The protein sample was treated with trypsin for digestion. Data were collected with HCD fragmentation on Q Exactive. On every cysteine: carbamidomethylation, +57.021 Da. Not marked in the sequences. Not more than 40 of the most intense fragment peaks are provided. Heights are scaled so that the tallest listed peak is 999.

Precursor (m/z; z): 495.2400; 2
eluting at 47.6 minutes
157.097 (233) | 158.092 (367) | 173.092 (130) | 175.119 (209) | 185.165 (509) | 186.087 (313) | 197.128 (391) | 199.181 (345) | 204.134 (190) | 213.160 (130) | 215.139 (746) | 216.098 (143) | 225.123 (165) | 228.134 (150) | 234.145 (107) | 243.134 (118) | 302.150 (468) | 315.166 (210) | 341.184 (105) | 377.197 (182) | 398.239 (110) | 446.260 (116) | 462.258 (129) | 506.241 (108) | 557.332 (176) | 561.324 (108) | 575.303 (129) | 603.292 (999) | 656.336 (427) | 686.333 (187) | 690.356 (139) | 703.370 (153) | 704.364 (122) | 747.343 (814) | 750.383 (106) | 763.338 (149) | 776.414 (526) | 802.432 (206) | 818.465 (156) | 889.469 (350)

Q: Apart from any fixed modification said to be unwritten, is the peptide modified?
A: No modification to report.

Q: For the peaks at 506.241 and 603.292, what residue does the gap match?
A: It works out to 97.051, which fits proline (P) (residue mass 97.053).

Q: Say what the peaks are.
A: 175.119 -> y_1; 377.197 -> y_3; 506.241 -> y_4; 603.292 -> y_5; 302.150 -> y_5^2; 747.343 -> y_7; 243.134 -> b_2; 158.092 -> y_1-NH3; 225.123 -> b_2-H2O; 215.139 -> a_2

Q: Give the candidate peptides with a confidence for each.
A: EIGSPEAMR, 99%

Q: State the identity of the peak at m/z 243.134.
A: Ion: b_2. m/z: 243.134. Corresponds to the first 2 residues (EI), charge 1+.